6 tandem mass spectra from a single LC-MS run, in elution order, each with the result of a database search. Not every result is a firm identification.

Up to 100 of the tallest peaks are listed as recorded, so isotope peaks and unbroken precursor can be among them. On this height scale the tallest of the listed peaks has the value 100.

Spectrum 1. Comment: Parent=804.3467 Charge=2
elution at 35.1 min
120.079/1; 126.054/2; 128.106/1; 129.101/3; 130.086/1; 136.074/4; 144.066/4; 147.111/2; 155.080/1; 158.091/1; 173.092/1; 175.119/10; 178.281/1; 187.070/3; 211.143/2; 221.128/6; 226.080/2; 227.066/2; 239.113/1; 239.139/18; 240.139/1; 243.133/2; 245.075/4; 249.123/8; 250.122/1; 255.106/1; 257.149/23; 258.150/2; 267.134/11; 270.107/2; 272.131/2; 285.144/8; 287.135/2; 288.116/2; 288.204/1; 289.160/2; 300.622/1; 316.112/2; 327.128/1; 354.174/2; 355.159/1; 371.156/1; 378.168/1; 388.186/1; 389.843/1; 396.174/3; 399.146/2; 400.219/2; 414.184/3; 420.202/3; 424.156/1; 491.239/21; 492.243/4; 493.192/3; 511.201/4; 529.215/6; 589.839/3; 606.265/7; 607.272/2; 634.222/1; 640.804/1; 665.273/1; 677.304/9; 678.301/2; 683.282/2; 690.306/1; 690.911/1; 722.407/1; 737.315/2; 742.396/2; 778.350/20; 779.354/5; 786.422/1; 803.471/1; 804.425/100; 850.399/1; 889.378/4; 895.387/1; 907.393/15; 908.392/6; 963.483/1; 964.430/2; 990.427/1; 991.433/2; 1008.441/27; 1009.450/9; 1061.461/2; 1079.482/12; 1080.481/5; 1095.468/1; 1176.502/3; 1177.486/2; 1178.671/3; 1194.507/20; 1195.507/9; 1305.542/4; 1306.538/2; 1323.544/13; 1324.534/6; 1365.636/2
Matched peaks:
y9	1008.44
a2	257.15
y4	491.24
y7	778.35
y11	1194.51
y8	907.39
y12	1323.54
y10	1079.48
b2-H2O	267.13
y1	175.12
y11 iso1	1195.51
y9 iso1	1009.45
y6	677.30
b2	285.14
y5	606.27
y8 iso1	908.39
b4	529.22
y7 iso1	779.35
y10 iso1	1080.48
a1	144.07
y8-H2O	889.38
y12-H2O	1305.54
b4-H2O	511.20
y4 iso1	492.24
ED internal	245.08
b3-H2O	396.17
DA internal	187.07
y11-H2O	1176.50
y3	420.20
b3	414.18
y2	289.16
y10-H2O	1061.46
ED-H2O internal	227.07
EDA internal	316.11
y12-H2O iso1	1306.54
y6 iso1	678.30
y11-NH3	1177.49
LE internal	243.13
DAT internal	288.12
a2 iso1	258.15
DAT-H2O internal	270.11
y5 iso1	607.27
b6-H2O	683.28
y9-H2O	990.43
AT-H2O internal	155.08
AT internal	173.09
y1-NH3	158.09
Best hit: (+42.01)-ELEDATETADAMNR [moderate, 65%]; else none of these [very low, 35%]
Observed mass: 1606.679 Da

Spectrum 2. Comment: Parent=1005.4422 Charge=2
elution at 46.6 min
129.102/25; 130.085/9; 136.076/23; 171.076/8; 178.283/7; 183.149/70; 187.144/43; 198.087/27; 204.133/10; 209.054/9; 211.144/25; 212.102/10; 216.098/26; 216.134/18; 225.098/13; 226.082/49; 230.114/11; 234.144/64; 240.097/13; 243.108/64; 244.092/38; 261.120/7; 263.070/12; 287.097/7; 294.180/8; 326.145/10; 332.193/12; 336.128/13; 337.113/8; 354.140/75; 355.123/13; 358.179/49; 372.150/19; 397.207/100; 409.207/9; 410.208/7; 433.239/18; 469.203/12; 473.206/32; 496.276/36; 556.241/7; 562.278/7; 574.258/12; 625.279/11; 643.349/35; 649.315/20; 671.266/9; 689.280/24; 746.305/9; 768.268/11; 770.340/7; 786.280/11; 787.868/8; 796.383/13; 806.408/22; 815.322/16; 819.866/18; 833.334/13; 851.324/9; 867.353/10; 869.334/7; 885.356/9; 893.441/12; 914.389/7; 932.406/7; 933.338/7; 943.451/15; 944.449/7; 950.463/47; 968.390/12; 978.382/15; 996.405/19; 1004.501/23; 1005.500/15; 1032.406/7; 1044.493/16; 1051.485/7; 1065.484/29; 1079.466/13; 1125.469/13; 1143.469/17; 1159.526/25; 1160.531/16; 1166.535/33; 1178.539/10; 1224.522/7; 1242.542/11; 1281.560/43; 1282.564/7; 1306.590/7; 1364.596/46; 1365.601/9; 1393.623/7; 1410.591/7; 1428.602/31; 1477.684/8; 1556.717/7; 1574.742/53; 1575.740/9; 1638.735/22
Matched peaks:
y3	397.21
b3-H2O	354.14
PI-CO internal	183.15
y2	234.14
y14-CH4SO	1574.74
PIM(+15.99) internal	358.18
b2-H2O	226.08
y8	950.46
y12-CH4SO	1364.60
y11	1281.56
b2	244.09
y4	496.28
y5	643.35
y10	1166.54
PIM(+15.99)D internal	473.21
y12	1428.60
y9	1065.48
a2	216.10
y1-H2O	129.10
PI internal	211.14
PIM(+15.99)DTD internal	689.28
immonium Y	136.08
y14	1638.74
y6	806.41
b3	372.15
y2-H2O	216.13
y14^2	819.87
b3-NH3	355.12
b4	469.20
M(+15.99)D internal	263.07
PIM(+15.99)DT internal	574.26
y7	893.44
TQ internal	230.11
TQ-H2O internal	212.10
y14-CH4SO iso1	1575.74
y12-CH4SO iso1	1365.60
y1-NH3	130.09
y13-CH4SO	1477.68
y14-CH4SO^2	787.87
y11 iso1	1282.56
y12-H2O	1410.59
YFV internal	410.21
Best hit: (+27.99)-NTQPIM(+15.99)DTDGSYFVYSK [moderate, 75%]; else NT(+27.99)QPIM(+15.99)DTDGSYFVYSK [very low, 10%]; else none of these [very low, 15%]
Observed mass: 2008.870 Da

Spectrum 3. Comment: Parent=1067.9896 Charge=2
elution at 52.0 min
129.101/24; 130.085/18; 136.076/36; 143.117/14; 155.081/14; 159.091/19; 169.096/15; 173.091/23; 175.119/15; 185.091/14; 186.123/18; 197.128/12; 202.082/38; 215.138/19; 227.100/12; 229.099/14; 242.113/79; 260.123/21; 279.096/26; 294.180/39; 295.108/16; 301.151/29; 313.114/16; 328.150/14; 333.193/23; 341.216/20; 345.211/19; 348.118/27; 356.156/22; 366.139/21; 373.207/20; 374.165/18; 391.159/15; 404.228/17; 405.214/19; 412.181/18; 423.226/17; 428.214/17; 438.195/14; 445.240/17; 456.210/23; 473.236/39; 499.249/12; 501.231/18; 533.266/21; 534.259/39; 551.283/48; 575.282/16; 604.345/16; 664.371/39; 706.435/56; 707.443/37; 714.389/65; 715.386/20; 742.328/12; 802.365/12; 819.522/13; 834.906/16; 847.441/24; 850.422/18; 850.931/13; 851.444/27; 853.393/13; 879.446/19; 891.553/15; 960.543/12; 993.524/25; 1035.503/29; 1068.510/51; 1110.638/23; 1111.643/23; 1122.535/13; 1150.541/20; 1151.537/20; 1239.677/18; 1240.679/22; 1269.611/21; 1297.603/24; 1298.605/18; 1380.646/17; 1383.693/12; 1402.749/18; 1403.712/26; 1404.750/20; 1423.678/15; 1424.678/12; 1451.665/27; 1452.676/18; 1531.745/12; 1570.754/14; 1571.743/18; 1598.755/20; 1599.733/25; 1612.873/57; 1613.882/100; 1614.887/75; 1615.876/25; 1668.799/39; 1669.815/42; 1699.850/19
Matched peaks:
b3-H2O	242.11
y4	551.28
y2	294.18
y5	664.37
y4-NH3	534.26
b5	473.24
SNV internal	301.15
y8	1035.50
y1-H2O	129.10
y10	1297.60
b2	173.09
b5-NH3	456.21
b4-H2O	356.16
b3	260.12
y4-H2O	533.27
y9 iso1	1151.54
y13-CH4SO	1598.76
y9	1150.54
y3-H2O	405.21
y10 iso1	1298.61
y1-NH3	130.09
b4	374.17
a5	445.24
y3	423.23
y11-CH4SO	1380.65
FDQ internal	391.16
b2-H2O	155.08
QIQE internal	499.25
Best hit: ATSNVFAM(+15.99)FDQS(+27.99)QIQEFK [moderate, 65%]; else none of these [very low, 35%]
Observed mass: 2133.965 Da

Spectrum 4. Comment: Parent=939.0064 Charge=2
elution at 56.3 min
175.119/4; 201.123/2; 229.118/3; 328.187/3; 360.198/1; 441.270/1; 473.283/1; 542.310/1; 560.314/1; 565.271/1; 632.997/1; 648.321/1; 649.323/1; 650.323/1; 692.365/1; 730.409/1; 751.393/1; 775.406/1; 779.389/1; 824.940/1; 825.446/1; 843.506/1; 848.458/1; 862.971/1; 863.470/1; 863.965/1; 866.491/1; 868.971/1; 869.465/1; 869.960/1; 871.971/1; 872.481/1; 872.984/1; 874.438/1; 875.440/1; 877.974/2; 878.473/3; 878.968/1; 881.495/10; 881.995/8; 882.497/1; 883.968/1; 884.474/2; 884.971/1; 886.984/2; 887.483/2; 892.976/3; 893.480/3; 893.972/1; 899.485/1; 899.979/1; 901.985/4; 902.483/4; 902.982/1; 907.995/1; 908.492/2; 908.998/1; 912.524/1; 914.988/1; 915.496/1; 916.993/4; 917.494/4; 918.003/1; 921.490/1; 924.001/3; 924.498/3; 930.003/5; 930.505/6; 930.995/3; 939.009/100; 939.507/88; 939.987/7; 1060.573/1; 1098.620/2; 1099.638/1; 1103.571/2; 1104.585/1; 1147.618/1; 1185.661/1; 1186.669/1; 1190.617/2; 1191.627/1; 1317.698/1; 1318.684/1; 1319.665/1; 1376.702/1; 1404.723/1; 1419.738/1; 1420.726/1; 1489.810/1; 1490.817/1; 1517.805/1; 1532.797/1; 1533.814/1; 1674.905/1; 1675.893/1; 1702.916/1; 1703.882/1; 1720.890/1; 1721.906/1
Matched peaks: no ion series assigned
Best hit: unknown
Observed mass: 1875.998 Da

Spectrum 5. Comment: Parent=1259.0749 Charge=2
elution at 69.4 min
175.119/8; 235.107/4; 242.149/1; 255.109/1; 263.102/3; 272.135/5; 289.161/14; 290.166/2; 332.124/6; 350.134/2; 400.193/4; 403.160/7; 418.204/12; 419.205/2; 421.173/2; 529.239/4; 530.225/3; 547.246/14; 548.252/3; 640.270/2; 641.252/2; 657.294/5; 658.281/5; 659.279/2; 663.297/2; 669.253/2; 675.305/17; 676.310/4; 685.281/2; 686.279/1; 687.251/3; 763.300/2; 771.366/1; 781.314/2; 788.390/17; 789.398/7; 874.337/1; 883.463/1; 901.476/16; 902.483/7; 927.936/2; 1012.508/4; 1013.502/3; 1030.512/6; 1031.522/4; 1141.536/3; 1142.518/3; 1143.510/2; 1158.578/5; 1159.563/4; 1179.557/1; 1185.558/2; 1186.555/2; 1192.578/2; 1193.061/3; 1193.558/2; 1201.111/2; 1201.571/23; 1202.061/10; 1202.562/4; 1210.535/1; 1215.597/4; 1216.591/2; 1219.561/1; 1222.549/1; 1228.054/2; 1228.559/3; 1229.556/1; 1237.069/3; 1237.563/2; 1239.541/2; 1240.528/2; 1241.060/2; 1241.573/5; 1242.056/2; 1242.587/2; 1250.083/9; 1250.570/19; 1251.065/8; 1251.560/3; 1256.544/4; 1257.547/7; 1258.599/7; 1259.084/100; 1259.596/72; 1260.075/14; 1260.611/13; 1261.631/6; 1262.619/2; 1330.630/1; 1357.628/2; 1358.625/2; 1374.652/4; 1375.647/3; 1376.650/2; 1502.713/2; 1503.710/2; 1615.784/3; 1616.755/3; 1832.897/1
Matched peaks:
y20^2	1201.57
p-NH3^2	1250.57
y5	675.31
y6	788.39
y7	901.48
y2	289.16
y4	547.25
y3	418.20
p-H2O^2	1250.08
p-NH3^2 iso1	1251.07
y1	175.12
b4-H2O	403.16
y6 iso1	789.40
y7 iso1	902.48
y8	1030.51
b3-H2O	332.12
y9	1158.58
y5-NH3	658.28
y5-H2O	657.29
y2-NH3	272.14
y5 iso1	676.31
y4-H2O	529.24
y11	1374.65
y8-H2O	1012.51
y8 iso1	1031.52
a2	235.11
y3-H2O	400.19
y11 iso1	1375.65
y4 iso1	548.25
p-NH3^2 iso2	1251.56
y8-H2O iso1	1013.50
b6	687.25
y20-NH3^2	1193.06
y4-NH3	530.23
y13	1615.78
b2	263.10
y9-NH3	1141.54
y3 iso1	419.21
y2 iso1	290.17
b4	421.17
y12	1502.71
y12 iso1	1503.71
y11-NH3	1357.63
b3	350.13
b6-H2O	669.25
b11-H2O	1240.53
y20-NH3^2 iso1	1193.56
y5-NH3 iso1	659.28
y11-NH3 iso1	1358.63
y11 iso2	1376.65
y7-H2O	883.46
QL internal	242.15
y6-NH3	771.37
Best hit: DFSALESQLQDTQELLQEENR, carrying an aluminium ion in place of three protons (+23.958 Da) at an undetermined site [high, 90%]
From protein: Myosin-9 (Myh9, Q8VDD5); Observed mass: 2516.135 Da

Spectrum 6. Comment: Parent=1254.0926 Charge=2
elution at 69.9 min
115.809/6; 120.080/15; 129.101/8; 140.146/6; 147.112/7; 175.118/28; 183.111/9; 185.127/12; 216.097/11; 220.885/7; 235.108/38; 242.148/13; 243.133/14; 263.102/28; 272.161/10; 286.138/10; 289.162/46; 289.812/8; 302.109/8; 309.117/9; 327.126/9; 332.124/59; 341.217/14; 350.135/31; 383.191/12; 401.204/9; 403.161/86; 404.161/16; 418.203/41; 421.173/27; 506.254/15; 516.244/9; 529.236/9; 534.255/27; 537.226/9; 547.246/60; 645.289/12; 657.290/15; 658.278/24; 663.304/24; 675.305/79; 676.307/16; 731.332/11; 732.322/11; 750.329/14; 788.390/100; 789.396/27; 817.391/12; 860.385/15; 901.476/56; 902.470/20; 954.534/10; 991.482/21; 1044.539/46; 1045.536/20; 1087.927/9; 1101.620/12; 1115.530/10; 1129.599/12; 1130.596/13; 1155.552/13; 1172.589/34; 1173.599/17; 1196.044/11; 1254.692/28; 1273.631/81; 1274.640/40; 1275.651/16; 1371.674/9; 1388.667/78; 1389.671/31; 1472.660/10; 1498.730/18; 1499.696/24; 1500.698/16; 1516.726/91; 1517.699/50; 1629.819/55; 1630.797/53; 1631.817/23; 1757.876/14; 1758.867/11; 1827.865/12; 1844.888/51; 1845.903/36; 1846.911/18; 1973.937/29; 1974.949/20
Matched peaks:
y6	788.39
y12	1516.73
b4-H2O	403.16
y10	1273.63
y5	675.31
y11	1388.67
y4	547.25
b3-H2O	332.12
y7	901.48
y13	1629.82
y15	1844.89
y8	1044.54
y2	289.16
y3	418.20
y10 iso1	1274.64
a2	235.11
y15 iso1	1845.90
y9	1172.59
y11 iso1	1389.67
b3	350.14
y16	1973.94
b2	263.10
y1	175.12
b5	534.26
y6 iso1	789.40
b4	421.17
y12-NH3	1499.70
y5-NH3	658.28
b6	663.30
b9	991.48
y16 iso1	1974.95
y8 iso1	1045.54
y12-H2O	1498.73
y15 iso2	1846.91
y9 iso1	1173.60
y12-NH3 iso1	1500.70
b4-H2O iso1	404.16
y10 iso2	1275.65
y5 iso1	676.31
immonium F	120.08
y5-H2O	657.29
b8-H2O	860.39
y14	1757.88
LE internal	243.13
b7	750.33
QL internal	242.15
y9-NH3	1155.55
y15-NH3	1827.87
AL internal	185.13
b6-H2O	645.29
b7-H2O	732.32
SQ internal	216.10
y14 iso1	1758.87
SAL internal	272.16
b5-H2O	516.24
y4-H2O	529.24
SALE internal	401.20
Best hit: DFSALESQLQDTQE(+14.02)LLQEENR [high, 90%]
Error: -4.7 ppm; From protein: Myosin-9 (Myh9, Q8VDD5); Observed mass: 2506.171 Da

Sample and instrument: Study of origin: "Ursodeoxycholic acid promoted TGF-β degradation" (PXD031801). The sample under study is from Mus musculus. Digestion: trypsin. Spectra were recorded on Orbitrap Fusion Lumos using HCD fragmentation.